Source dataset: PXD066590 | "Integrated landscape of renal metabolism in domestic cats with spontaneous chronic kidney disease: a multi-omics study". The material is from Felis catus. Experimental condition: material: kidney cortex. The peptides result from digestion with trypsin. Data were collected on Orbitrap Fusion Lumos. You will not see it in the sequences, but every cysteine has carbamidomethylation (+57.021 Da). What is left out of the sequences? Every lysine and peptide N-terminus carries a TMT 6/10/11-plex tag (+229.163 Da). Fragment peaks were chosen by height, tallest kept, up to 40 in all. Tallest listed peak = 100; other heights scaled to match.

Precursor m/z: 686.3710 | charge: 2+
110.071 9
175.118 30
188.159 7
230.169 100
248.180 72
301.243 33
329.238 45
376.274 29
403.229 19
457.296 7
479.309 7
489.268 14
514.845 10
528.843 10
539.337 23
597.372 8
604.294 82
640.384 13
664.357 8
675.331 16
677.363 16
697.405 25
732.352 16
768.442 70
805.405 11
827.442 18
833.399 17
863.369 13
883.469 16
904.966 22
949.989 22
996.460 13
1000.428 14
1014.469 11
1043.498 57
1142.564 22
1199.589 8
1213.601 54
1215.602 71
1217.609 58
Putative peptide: VCDAGTYK [0.99]
Modifications: only the fixed ones
Molecular formula: C54[13C]8H100N12[15N]2O18S
Theoretical neutral mass: 1370.7270 Da
Mass error: +0.3 ppm
Explained intensity: 54%
Taxon: Felis catus
Assignments:
| m/z | ion |
|---|---|
| 376.274 | y1 |
| 539.337 | y2 |
| 640.384 | y3 |
| 697.405 | y4 |
| 768.442 | y5 |
| 883.469 | y6 |
| 1043.498 | y7 |
| 329.238 | b1 |
| 489.268 | b2 |
| 604.294 | b3 |
| 675.331 | b4 |
| 732.352 | b5 |
| 833.399 | b6 |
| 996.460 | b7 |
| 301.243 | a1 |
| 805.405 | a6 |
| 677.363 | precursor-H2O^2 |
| 230.169 | whole tag |